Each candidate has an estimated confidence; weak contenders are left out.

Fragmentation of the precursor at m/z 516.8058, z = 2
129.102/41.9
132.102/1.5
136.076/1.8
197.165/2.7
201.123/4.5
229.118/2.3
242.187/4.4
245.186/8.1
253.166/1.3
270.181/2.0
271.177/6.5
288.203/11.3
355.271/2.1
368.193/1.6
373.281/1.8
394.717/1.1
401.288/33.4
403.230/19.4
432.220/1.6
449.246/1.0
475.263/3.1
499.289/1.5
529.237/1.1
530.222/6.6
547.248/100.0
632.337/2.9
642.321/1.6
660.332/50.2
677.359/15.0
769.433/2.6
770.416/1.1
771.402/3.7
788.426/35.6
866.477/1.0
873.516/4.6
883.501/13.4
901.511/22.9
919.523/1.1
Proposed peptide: RSSTDIKIL (firm)
Mods: none | Elemental formula: C44H81N13O15 | Calculated mass: 1031.5975 Da | Explained intensity: 65% | Protein match: Nucleolin homolog 1 (nucl-1, O45181) | Taxon: Caenorhabditis elegans | Observed mass: 1031.597 Da
Annotation:
132.102 y1 +L
245.186 y2 +I
373.281 y3 +K
432.220 b4
547.248 b5 +D
660.332 b6 +I
788.426 b7 +K
394.717 b7^2+
901.511 b8 +I
355.271 y3-H2O
529.237 b5-H2O
530.222 b5-NH3
642.321 b6-H2O
770.416 b7-H2O
771.402 b7-NH3
883.501 b8-H2O
632.337 a6
873.516 a8
201.123 int(DI-CO)
229.118 int(DI)
242.187 int(IK)

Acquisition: Sampled organism(s): Caenorhabditis elegans. Recorded for this sample: strain: syp-4::ha(ie29); gfp::cosa-1(meIs8); genotype: HA-tagged SYP-4, GFP-tagged COSA-1; material: meiotic nuclei from germline; time: young adult (48 hours after L1); medium: peptone-enriched nematode growth medium with E. coli OP50; treatment: bait: anti-HA antibody (SYP-4::HA); extract: anti-HA immunoprecipitation, in-gel digestion. The protein sample was treated with chymotrypsin for digestion.